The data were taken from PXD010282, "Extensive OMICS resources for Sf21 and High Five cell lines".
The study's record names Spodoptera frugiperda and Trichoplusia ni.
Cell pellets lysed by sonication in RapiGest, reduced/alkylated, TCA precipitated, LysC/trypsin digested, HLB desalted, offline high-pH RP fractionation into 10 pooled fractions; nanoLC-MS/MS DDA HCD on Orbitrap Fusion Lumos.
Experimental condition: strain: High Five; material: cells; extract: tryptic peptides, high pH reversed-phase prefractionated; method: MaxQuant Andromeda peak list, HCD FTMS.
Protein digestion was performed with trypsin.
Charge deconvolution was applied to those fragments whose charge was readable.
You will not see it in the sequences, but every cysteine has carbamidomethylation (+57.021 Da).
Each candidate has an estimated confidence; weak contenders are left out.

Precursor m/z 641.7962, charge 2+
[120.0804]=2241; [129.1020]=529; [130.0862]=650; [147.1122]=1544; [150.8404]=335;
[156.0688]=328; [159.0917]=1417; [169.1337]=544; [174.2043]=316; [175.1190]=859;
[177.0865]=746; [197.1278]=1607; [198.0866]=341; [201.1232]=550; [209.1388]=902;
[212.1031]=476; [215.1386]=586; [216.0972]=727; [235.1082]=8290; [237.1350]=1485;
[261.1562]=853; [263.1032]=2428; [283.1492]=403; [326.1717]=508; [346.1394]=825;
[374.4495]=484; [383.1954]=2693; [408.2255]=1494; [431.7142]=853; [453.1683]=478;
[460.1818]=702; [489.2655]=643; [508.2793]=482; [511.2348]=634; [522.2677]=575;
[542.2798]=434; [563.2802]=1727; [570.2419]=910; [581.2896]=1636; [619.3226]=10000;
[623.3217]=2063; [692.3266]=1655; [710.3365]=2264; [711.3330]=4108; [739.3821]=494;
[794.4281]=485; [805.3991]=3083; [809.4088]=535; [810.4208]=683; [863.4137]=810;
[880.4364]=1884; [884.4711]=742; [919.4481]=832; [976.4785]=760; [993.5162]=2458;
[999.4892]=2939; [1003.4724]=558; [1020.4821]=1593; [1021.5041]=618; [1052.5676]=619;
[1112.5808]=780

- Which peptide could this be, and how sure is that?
  DFTNWPNFNK
Probability correct: 0.99
Could also be: none

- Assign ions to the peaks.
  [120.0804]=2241 F immonium; [129.1020]=529 y1-H2O; [130.0862]=650 y1-NH3; [147.1122]=1544 y1; [150.8404]=335 n/a;
[156.0688]=328 n/a; [159.0917]=1417 W immonium; [169.1337]=544 n/a; [174.2043]=316 n/a; [175.1190]=859 n/a;
[177.0865]=746 n/a; [197.1278]=1607 n/a; [198.0866]=341 internal-TN-H2O; [201.1232]=550 n/a; [209.1388]=902 n/a;
[212.1031]=476 internal-PN; [215.1386]=586 n/a; [216.0972]=727 internal-TN; [235.1082]=8290 a2; [237.1350]=1485 n/a;
[261.1562]=853 y2; [263.1032]=2428 b2; [283.1492]=403 n/a; [326.1717]=508 n/a; [346.1394]=825 b3-H2O;
[374.4495]=484 n/a; [383.1954]=2693 n/a; [408.2255]=1494 y3; [431.7142]=853 n/a; [453.1683]=478 n/a;
[460.1818]=702 b4-H2O; [489.2655]=643 n/a; [508.2793]=482 n/a; [511.2348]=634 n/a; [522.2677]=575 y4;
[542.2798]=434 n/a; [563.2802]=1727 n/a; [570.2419]=910 n/a; [581.2896]=1636 n/a; [619.3226]=10000 y5;
[623.3217]=2063 n/a; [692.3266]=1655 n/a; [710.3365]=2264 n/a; [711.3330]=4108 n/a; [739.3821]=494 n/a;
[794.4281]=485 n/a; [805.3991]=3083 y6; [809.4088]=535 n/a; [810.4208]=683 n/a; [863.4137]=810 n/a;
[880.4364]=1884 n/a; [884.4711]=742 n/a; [919.4481]=832 y7; [976.4785]=760 n/a; [993.5162]=2458 n/a;
[999.4892]=2939 n/a; [1003.4724]=558 y8-NH3; [1020.4821]=1593 y8; [1021.5041]=618 n/a; [1052.5676]=619 n/a;
[1112.5808]=780 n/a

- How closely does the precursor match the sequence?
  That is an error of 0.0 ppm, since the calculated m/z is 641.7962.

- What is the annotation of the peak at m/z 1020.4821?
  What appears at m/z 1020.4821 is y8, namely the last 8 residues (TNWPNFNK), charge 1+.

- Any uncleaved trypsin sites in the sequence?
  None were missed.